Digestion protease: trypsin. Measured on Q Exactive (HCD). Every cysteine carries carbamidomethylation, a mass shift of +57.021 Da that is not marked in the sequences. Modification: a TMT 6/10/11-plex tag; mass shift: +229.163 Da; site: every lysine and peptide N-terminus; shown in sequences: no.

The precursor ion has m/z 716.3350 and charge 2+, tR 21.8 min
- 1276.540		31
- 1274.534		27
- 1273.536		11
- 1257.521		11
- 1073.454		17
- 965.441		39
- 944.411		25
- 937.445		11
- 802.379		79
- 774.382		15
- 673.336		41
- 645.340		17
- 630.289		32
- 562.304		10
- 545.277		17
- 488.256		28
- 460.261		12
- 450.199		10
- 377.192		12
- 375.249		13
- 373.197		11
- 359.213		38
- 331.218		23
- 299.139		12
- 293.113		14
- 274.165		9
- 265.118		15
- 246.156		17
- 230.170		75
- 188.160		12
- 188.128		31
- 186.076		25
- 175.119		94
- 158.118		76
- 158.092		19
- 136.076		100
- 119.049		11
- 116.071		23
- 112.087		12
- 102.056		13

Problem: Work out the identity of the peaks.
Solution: immonium E = 102.06, immonium R-NH3 = 112.09, immonium Y = 136.08, y1-NH3 = 158.09, y1 = 175.12, whole tag = 230.17, int. EY-CO = 265.12, int. EY = 293.11, a1 = 331.22, b1 = 359.21, y3-NH3 = 450.20, a2 = 460.26, b2 = 488.26, b3 = 545.28, y4 = 630.29, a4 = 645.34, b4 = 673.34, a5 = 774.38, b5 = 802.38, a6 = 937.45, y7 = 944.41, b6 = 965.44, y8 = 1073.45

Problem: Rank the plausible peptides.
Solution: EEGQEYYER (0.99)

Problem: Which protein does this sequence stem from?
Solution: Titin (Ttn, A2ASS6), residues 10008 to 10016.

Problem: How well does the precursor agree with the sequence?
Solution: Expected m/z 716.3331; deviation +2.6 ppm.

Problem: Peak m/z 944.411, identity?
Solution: The ion y7 gives the peak at m/z 944.411; it corresponds to the last 7 residues (GQEYYER), charge 1+.